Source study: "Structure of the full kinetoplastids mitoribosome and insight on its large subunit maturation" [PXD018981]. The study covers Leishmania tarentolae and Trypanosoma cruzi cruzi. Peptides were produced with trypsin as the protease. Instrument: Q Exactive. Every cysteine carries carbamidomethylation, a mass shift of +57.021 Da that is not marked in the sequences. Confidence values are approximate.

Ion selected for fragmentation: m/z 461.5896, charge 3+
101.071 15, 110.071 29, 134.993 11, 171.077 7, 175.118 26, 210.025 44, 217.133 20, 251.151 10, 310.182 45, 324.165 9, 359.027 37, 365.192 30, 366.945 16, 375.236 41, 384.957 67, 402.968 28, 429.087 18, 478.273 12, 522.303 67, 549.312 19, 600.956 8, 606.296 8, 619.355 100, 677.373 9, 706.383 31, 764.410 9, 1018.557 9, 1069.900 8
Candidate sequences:
  VQHLAQSPFSLR [0.99]
Fragment matches: 101.071: Q immonium, 110.071: H immonium, 175.118: y1, 251.151: int HL, 310.182: y5^2, 365.192: b3, 375.236: y3, 478.273: b4, 522.303: y4, 549.312: b5, 619.355: y5, 677.373: b6, 706.383: y6, 764.410: b7, 1018.557: y9